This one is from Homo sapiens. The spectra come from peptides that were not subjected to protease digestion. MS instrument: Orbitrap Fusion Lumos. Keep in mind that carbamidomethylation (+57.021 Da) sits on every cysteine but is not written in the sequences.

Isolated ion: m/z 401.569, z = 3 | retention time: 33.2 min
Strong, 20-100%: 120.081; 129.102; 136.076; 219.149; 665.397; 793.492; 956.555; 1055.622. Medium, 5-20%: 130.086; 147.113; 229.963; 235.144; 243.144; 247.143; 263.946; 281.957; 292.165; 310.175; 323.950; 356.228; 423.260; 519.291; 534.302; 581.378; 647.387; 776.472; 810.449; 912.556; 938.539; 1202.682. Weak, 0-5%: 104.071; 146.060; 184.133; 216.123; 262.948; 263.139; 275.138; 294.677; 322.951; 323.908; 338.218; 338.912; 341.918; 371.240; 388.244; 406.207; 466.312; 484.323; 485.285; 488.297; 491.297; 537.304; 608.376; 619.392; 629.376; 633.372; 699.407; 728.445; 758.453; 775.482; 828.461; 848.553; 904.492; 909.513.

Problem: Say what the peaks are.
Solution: 147.113 y1 | 310.175 y2 | 423.260 y3 | 608.376 y5 | 665.397 y6 | 793.492 y7 | 956.555 y8 | 1055.622 y9 | 247.143 b2 | 129.102 y1-H2O | 130.086 y1-NH3 | 292.165 y2-H2O | 776.472 y7-NH3 | 219.149 a2 | 235.144 int(VY-CO) | 243.144 int(KGG) | 263.139 int(VY) | 356.228 int(GGKI) | 371.240 int(KGGK) | 406.207 int(YKGG) | 120.081 imm F | 136.076 imm Y

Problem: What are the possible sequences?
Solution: {"FVYKGGKIYK": "99%"}

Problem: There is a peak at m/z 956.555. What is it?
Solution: Ion: y8. m/z: 956.555. Corresponds to the last 8 residues (YKGGKIYK), charge 1+.

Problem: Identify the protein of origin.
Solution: Rab GDP dissociation inhibitor alpha (GDI1, P31150), residues 109 to 118; number of other genes with the same peptide: 1.